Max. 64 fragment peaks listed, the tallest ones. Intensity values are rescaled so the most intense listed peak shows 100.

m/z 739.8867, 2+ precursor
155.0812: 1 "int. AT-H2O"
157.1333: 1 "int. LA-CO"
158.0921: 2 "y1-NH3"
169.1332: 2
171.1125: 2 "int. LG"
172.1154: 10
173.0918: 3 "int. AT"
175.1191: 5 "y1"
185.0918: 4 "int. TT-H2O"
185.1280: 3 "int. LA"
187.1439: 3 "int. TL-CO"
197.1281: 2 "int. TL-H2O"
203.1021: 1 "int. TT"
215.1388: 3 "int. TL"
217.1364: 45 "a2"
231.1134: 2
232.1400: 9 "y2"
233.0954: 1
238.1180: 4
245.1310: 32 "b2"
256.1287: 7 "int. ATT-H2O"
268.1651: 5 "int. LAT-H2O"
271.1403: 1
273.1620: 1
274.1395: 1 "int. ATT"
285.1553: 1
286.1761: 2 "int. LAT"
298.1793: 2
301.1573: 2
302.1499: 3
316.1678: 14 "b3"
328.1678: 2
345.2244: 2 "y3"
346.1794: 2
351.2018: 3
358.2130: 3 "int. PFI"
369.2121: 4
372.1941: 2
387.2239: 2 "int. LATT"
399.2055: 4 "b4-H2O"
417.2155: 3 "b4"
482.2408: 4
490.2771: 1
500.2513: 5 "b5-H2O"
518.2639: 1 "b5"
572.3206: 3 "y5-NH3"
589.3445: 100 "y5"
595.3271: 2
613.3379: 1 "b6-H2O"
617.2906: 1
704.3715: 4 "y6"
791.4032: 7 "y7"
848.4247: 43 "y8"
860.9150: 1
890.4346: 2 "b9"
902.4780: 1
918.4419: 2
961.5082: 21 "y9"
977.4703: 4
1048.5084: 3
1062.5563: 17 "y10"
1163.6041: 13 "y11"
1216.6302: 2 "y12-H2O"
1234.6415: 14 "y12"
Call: MLATTLGSDPFIGR - very strong, 99%
Mods: none; Molecular formula: C65H107N17O20S; Calculated monoisotopic mass: 1477.7599 Da; Backbone bonds with an ion: 11 of 13; From protein: Large ribosomal subunit assembly factor BipA (typA, Q5LRU3); Organism: Ruegeria pomeroyi; Residues whose order the peaks leave open: M1-L2, P10-F11

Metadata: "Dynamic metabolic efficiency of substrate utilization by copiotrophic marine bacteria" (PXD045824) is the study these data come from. Species in the dataset: Alteromonas macleodii and Ruegeria pomeroyi DSS-3. Sample details: strain: DSS-3; material: cells; medium: glucose + acetate. Proteolysis: trypsin. Instrument | Orbitrap Fusion.